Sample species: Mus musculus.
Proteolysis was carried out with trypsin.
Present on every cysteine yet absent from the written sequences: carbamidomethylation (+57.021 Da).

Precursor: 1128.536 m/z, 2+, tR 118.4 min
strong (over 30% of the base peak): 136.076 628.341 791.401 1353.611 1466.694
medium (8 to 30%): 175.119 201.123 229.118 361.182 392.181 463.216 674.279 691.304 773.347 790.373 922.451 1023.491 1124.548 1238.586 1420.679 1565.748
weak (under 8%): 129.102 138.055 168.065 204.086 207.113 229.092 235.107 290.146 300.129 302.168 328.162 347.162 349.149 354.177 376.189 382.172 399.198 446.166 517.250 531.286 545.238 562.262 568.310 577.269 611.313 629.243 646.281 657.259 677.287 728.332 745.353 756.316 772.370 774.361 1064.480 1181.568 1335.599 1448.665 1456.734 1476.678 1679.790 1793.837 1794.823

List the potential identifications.
DLYANNVLS[Formyl]GGTTMYPGIADR (90%)

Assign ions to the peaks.
y1 (175.119); y2 (290.146); y3 (361.182); y5 (531.286); y6 (628.341); y7 (791.401); y8 (922.451); y9 (1023.491); y10 (1124.548); y11 (1181.568); y12 (1238.586); y13 (1353.611); y14 (1466.694); y15 (1565.748); y16 (1679.790); y17 (1793.837); b2 (229.118); b3 (392.181); b4 (463.216); b5 (577.269); b6 (691.304); b7 (790.373); y6-NH3 (611.313); y13-H2O (1335.599); b6-NH3 (674.279); b7-H2O (772.370); b7-NH3 (773.347); a2 (201.123); internal YA-CO (207.113); internal NN (229.092); internal YA (235.107); internal ANN (300.129); internal NNV (328.162); internal YAN (349.149); internal ANNV (399.198); imm. Y (136.076)

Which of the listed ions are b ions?
b2, b3, b4, b5, b6 and b7.